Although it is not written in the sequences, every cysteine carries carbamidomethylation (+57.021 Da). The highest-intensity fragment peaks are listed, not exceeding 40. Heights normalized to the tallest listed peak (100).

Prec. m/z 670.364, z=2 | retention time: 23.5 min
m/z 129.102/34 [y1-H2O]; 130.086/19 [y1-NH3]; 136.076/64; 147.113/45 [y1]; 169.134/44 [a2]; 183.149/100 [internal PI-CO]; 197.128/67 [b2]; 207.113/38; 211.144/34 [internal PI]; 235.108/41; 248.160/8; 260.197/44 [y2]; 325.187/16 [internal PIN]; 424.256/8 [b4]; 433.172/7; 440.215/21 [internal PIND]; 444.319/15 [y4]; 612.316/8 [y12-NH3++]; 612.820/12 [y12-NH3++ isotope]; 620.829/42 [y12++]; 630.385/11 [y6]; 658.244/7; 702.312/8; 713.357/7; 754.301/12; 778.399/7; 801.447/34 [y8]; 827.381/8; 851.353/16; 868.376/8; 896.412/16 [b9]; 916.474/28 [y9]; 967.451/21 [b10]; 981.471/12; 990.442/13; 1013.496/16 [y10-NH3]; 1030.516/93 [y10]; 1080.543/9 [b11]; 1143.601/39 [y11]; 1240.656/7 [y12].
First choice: VPINDGNGEAILK - 99%
Calculated monoisotopic mass: 1338.7143 Da | Explained intensity: 75% | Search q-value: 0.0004 | Organism: Bos taurus | Measured neutral mass: 1338.713 Da | Order not fixed by the main ion series: G6-N7, G8-E9

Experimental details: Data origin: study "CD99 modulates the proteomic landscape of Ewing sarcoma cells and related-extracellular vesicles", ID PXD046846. Taxonomy: Homo sapiens. The sample: strain: TC-71; material: extracellular vesicles from cell culture medium; health: Ewing sarcoma; medium: IMDM with 10% vesicle-depleted fetal bovine serum; time: 24 h conditioning; extract: RIPA lysate, tryptic digest. Proteins were cut into peptides with trypsin. Run on Q Exactive.